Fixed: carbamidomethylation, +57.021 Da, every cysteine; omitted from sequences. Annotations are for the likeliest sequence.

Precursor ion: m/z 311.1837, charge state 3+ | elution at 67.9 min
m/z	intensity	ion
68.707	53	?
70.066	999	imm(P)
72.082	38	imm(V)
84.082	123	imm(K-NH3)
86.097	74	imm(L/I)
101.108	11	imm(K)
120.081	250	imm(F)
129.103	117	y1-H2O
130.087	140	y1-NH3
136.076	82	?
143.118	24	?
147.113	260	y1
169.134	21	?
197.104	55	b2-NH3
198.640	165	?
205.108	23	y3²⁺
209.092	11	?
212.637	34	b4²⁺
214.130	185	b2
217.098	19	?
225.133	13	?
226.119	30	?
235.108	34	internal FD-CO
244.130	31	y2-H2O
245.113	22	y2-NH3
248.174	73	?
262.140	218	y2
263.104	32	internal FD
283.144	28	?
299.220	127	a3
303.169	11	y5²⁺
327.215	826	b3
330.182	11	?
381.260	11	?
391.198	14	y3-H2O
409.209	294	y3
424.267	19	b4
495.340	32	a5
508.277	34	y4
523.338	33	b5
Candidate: GRIPVFDK
Est. probability: 0.50
Other contenders: GRLPVFDK (0.50)
Precursor neutral mass: 930.529 Da

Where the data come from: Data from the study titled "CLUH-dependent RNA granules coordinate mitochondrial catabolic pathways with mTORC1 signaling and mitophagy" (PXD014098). The sample analysed here came from Mus musculus. Experimental condition: material: primary hepatocytes; genotype: liver-specific Cluh knockout. The enzyme used for digestion was trypsin. Instrument: Q Exactive (fragmentation by HCD).